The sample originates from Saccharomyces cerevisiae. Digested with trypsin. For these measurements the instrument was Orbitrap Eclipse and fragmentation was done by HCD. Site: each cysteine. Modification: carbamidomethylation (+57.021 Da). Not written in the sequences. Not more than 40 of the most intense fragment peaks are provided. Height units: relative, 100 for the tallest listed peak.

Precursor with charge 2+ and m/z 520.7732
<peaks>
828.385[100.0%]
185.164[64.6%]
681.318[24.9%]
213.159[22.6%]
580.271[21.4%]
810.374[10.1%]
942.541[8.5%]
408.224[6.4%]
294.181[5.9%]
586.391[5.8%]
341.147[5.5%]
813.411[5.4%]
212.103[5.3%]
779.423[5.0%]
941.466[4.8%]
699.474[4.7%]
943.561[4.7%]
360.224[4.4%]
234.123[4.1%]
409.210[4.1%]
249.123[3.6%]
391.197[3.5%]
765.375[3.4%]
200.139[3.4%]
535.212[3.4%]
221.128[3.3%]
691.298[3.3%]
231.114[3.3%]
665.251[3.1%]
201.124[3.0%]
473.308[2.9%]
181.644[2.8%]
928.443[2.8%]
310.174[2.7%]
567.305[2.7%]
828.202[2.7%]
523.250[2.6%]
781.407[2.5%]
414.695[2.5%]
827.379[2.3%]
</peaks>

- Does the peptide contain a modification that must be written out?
  No, none.

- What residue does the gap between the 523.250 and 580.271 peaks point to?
  Peak-to-peak difference 57.021; matches glycine (G), residue mass 57.021.

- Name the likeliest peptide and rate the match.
  VIFTGDNFK
Estimated confidence: 99%

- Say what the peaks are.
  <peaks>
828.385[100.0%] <y7>
185.164[64.6%] <a2>
681.318[24.9%] <y6>
213.159[22.6%] <b2>
580.271[21.4%] <y5>
810.374[10.1%] <y7-H2O>
942.541[8.5%] <none>
408.224[6.4%] <y3>
294.181[5.9%] <y2>
586.391[5.8%] <none>
341.147[5.5%] <none>
813.411[5.4%] <none>
212.103[5.3%] <none>
779.423[5.0%] <none>
941.466[4.8%] <y8>
699.474[4.7%] <none>
943.561[4.7%] <none>
360.224[4.4%] <b3>
234.123[4.1%] <none>
409.210[4.1%] <none>
249.123[3.6%] <int(FT)>
391.197[3.5%] <y3-NH3>
765.375[3.4%] <none>
200.139[3.4%] <none>
535.212[3.4%] <none>
221.128[3.3%] <int(FT-CO)>
691.298[3.3%] <none>
231.114[3.3%] <int(FT-H2O)>
665.251[3.1%] <none>
201.124[3.0%] <none>
473.308[2.9%] <none>
181.644[2.8%] <none>
928.443[2.8%] <none>
310.174[2.7%] <none>
567.305[2.7%] <none>
828.202[2.7%] <none>
523.250[2.6%] <y4>
781.407[2.5%] <none>
414.695[2.5%] <y7(2+)>
827.379[2.3%] <none>
</peaks>

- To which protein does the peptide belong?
  Pheromone alpha factor receptor (STE2, D6VTK4), residues 152 to 160.